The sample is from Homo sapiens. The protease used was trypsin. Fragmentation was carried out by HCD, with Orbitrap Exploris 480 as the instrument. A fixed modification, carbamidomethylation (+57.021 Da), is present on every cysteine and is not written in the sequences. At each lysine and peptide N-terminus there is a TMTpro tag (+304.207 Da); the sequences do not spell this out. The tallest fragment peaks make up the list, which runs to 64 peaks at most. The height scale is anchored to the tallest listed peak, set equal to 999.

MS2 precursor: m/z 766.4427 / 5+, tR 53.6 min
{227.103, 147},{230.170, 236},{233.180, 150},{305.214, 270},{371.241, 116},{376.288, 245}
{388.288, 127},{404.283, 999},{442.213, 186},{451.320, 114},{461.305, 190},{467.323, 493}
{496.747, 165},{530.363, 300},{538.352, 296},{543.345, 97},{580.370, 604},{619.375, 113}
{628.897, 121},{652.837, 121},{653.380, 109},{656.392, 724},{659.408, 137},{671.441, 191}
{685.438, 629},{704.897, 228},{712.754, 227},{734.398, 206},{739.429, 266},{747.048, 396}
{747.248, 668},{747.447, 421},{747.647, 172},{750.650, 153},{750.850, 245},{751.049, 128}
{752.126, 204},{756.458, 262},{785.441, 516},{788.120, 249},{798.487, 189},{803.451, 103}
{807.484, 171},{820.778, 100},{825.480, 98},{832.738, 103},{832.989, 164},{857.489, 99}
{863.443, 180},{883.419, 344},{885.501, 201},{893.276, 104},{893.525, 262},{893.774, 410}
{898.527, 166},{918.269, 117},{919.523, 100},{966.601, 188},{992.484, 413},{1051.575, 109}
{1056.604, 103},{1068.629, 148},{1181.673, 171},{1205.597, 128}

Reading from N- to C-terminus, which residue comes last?
Lysine (K)

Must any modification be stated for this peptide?
Yes, the peptide is modified: phosphorylation on S14.

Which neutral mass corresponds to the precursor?
Take the m/z, subtract 1.00728, multiply what remains by 5, and you get 3827.177 Da.

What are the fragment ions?
  305.214 tag ion
  376.288 a1
  404.283 b1
  451.320 y1
  467.323 b3++
  538.352 y2
  580.370 b5++
  628.897 b6++
  659.408 internal KPE
  685.438 b7++
  752.126 b12+++
  756.458 internal PKPE
  798.487 b9++
  885.501 internal PEPKE
  966.601 internal PKPEPI

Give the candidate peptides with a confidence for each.
VPKPEPIPEPKEPS[+79.9663]PEKNSK
Confidence: very likely, 85%
Next best: VPKPEPIPEPKEPSPEKNS[+79.9663]K - long shot, 10%
Too few site-determining ions to place the modification firmly.

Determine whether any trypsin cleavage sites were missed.
Missed cleavages: 2; C-terminal to K11 and K17.

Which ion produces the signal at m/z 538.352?
Assignment for m/z 538.352: y2, i.e. the last 2 residues (SK), charge 1+.